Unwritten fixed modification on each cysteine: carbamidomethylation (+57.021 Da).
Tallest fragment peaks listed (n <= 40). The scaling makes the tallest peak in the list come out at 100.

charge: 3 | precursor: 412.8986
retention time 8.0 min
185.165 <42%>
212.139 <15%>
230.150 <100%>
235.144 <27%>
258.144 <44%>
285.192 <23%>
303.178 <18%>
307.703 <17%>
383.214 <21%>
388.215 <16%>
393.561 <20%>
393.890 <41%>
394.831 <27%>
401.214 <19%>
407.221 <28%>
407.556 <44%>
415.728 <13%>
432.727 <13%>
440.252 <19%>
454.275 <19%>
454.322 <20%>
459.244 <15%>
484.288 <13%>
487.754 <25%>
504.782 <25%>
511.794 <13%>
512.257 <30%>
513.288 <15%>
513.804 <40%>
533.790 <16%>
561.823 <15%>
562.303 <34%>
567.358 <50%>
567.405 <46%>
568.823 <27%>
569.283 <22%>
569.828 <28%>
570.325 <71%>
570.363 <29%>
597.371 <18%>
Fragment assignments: 383.214: y3, 512.257: y4, 562.303: y8^2, 484.288: b3, 597.371: b4, 407.221: prec-NH3^3
Possible peptides:
1. LK[GG]QLQEAHR (0.90)
Calculated monoisotopic mass: 1235.6735 Da; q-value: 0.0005; Observed mass: 1235.674 Da; Stretches of unproven order: K2-Q3, A7-R9

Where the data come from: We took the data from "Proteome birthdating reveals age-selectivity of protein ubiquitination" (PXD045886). The analysed material came from Homo sapiens. Experimental condition: treatment: vehicle (DMSO). The protease used was trypsin. The mass spectrometer used was Orbitrap Fusion Lumos, with HCD as the fragmentation method.